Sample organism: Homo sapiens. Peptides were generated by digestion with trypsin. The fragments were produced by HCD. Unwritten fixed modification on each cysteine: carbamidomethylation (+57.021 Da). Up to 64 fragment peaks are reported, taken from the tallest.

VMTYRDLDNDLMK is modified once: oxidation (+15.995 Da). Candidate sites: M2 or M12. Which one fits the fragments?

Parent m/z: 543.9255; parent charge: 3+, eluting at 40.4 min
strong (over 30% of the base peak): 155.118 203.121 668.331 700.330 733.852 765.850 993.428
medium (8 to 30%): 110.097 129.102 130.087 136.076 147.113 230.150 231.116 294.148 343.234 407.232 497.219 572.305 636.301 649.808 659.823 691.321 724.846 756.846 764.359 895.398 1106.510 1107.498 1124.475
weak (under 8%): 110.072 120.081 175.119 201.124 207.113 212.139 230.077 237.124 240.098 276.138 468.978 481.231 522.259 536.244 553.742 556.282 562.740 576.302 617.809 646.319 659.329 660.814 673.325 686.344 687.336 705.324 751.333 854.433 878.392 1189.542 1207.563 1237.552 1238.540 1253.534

site: M12 | peptide: VMTYRDLDNDLM[+15.9949]K. Looking at b2 at 231.116, y2 at 294.148 and y11^2+ at 700.330, the match is with M12, not with M2.

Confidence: 99%
Annotated peaks: y11-64^2+ (668.331), a2 (203.121), y11^2+ (700.330), y12-64^2+ (733.852), y12^2+ (765.850), y1-18 (129.102), y2 (294.148), y1 (147.113), y12-18^2+ (756.846), y2-64 (230.150), b2 (231.116), y1-17 (130.087), y3 (407.232), y3-64 (343.234), Y immonium (136.076), y5 (636.301), y5-64 (572.305), y11-18^2+ (691.321), y10^2+ (649.808), y10-64^2+ (617.809), int(TYRD) (536.244), y6 (751.333), y6-64 (687.336), y4 (522.259), y2-18 (276.138)